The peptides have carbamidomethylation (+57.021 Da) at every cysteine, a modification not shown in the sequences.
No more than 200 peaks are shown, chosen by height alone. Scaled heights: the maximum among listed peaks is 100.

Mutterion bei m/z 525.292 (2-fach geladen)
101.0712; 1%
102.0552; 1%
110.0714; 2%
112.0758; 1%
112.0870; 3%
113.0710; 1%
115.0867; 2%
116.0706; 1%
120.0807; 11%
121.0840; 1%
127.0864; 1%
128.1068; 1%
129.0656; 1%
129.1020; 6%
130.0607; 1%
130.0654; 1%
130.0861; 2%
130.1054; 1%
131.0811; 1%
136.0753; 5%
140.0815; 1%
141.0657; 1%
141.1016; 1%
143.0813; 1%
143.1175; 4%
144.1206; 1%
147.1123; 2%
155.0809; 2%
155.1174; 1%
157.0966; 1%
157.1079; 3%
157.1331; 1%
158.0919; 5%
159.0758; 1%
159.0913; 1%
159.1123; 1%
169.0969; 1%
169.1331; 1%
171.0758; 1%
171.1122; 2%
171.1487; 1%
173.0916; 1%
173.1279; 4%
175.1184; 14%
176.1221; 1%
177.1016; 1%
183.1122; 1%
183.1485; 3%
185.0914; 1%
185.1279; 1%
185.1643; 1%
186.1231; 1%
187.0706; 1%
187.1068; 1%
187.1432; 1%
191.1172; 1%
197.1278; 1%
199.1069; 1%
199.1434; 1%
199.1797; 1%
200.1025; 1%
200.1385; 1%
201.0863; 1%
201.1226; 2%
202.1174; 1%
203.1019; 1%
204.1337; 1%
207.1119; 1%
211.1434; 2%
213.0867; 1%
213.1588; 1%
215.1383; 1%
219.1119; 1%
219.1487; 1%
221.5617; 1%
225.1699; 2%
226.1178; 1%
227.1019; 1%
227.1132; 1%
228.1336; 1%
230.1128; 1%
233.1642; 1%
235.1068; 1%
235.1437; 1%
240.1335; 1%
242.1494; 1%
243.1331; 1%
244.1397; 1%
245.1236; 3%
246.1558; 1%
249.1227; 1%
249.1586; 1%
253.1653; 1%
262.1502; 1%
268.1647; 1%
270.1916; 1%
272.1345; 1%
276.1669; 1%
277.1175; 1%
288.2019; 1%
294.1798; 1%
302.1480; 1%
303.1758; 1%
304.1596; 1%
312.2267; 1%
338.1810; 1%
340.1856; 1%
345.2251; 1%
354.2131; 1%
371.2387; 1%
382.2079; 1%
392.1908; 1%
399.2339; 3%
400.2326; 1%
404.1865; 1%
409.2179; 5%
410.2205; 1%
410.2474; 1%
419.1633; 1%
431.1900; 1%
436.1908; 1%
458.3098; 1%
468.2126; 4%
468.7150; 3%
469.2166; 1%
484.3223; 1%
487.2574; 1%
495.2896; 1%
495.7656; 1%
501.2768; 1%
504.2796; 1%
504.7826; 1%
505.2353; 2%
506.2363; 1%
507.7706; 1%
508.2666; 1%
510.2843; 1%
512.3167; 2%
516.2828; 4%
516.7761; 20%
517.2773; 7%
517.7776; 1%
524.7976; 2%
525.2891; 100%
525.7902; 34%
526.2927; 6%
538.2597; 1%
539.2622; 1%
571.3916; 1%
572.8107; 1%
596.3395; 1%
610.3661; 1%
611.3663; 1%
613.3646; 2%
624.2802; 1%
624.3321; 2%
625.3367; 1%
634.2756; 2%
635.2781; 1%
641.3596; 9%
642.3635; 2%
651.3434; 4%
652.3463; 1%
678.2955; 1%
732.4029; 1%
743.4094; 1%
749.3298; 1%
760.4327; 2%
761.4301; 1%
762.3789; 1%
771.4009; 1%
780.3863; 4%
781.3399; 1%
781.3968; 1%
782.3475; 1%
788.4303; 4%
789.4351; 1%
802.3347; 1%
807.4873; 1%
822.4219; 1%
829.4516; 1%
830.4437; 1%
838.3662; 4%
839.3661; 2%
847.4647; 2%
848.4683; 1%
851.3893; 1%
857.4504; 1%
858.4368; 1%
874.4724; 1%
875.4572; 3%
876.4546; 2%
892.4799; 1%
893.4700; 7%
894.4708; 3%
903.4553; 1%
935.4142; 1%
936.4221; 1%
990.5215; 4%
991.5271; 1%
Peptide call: RLQ(deam)IEFSR, near certain
PTMs: deamidation on Q3
Chemical formula: C46H76N14O14
Calculated mass: 1048.5665 Da
Intensity explained: 67%
Bonds covered: 7 of 7
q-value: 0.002
Precursor neutral mass: 1048.569 Da
Explained peaks:
imm E 102.0552
imm R-NH3 112.0870
imm F 120.0807
imm F isotope 121.0840
y1-H2O 157.1079
y1-NH3 158.0919
y1 175.1184
y1 isotope 176.1221
int(FS-CO) 207.1119
int(LQ(deam)-CO) 215.1383
int(FS) 235.1068
int(LQ(deam)) 243.1331
y2-H2O 244.1397
y2-NH3 245.1236
int(EF-CO) 249.1227
b2-NH3 253.1653
y2 262.1502
b2 270.1916
int(EF) 277.1175
a3 371.2387
b3-NH3 382.2079
y3-NH3 392.1908
b3 399.2339
y3 409.2179
y3 isotope 410.2205
a4 484.3223
b4-NH3 495.2896
b4 512.3167
parent-H2O²⁺ 516.2828
parent-NH3²⁺ 516.7761
parent-NH3²⁺ isotope 517.2773
parent-NH3²⁺ 2nd isotope 517.7776
parent²⁺ 525.2891
parent²⁺ isotope 525.7902
parent²⁺ 2nd isotope 526.2927
y4 538.2597
y4 isotope 539.2622
a5 613.3646
b5-NH3 624.3321
b5-NH3 isotope 625.3367
b5 641.3596
b5 isotope 642.3635
y5 651.3434
y5 isotope 652.3463
a6 760.4327
a6 isotope 761.4301
y6-H2O 762.3789
b6-NH3 771.4009
y6 780.3863
y6 isotope 781.3968
b6 788.4303
b6 isotope 789.4351
a7 847.4647
a7 isotope 848.4683
b7-H2O 857.4504
b7-NH3 858.4368
b7 875.4572
b7 isotope 876.4546
y7 893.4700
y7 isotope 894.4708

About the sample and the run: Recorded for this sample: organism: Homo sapiens; material: ancient dental calculus; protein fraction: insoluble (GuHCl). The protease used was trypsin.